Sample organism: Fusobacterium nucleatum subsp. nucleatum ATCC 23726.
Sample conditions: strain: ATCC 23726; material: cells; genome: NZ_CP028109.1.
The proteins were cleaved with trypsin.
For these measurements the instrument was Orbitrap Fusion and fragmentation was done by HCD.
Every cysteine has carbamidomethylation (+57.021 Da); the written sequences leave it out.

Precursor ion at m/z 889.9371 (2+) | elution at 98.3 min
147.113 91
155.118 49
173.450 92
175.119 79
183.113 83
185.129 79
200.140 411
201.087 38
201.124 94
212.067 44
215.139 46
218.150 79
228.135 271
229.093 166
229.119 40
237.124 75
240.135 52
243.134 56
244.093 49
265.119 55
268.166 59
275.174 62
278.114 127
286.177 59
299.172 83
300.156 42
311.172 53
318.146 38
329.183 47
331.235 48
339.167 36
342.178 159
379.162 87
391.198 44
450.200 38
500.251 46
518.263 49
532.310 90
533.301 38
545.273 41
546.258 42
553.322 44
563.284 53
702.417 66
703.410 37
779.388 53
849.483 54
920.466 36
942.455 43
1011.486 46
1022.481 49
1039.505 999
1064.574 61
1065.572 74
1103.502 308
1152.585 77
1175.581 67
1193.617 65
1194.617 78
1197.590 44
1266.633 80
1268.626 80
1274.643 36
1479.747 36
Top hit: NNLYVIEDACQAIGAK
Match confidence: very likely
Other candidates: LATYNIPYGAYM(+15.99)MVR [long shot]
Mods: only the fixed ones; Chemical formula: C76H123N21O26S; Monoisotopic mass: 1777.8669 Da; Precursor mass error: -4.1 ppm; Backbone bonds with an ion: 7 of 15; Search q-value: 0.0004; Protein match: DegT/DnrJ/EryC1/StrS aminotransferase family protein (degT, D5RFH1); Taxon: Fusobacterium nucleatum; Observed mass: 1777.860 Da; Order not fixed by the main ion series: I6-I13
Annotated peaks, assuming the first: 147.113 is y(1); 218.150 is y(2); 275.174 is y(3); 1175.581 is y(11); 1274.643 is y(12); 229.093 is b(2); 342.178 is b(3); 200.140 is y(2)-H2O; 201.124 is y(2)-NH3; 212.067 is b(2)-NH3